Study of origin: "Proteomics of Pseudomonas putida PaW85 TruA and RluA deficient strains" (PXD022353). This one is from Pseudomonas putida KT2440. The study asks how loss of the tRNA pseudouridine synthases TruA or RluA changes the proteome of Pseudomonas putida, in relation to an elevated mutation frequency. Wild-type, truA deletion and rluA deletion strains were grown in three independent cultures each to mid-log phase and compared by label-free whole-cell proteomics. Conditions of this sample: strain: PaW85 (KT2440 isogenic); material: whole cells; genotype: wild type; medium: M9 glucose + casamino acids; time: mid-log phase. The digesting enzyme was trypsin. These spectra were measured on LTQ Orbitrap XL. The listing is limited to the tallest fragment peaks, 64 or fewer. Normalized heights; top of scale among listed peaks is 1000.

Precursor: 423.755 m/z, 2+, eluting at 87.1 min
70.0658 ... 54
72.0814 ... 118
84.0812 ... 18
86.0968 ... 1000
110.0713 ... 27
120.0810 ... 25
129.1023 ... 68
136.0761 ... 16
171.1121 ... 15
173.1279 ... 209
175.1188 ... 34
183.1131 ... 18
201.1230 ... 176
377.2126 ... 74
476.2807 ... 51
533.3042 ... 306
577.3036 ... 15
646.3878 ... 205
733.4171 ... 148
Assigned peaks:
72.0814  immonium V
86.0968  immonium L/I
171.1121  int(LG)
173.1279  a2
175.1188  y1
183.1131  b2-H2O
201.1230  b2
377.2126  y3
476.2807  y4
533.3042  y5
646.3878  y6
733.4171  y7
Top hit: LSLGVTTR, probability 99%
Share of listed intensity explained: 91%
Cleavages seen: 6 of 7
Protein: LPS-assembly protein LptD (lptD, A5VXJ8)
Protein positions: 686-693
Taxon: Pseudomonas putida
Stretches of unproven order: none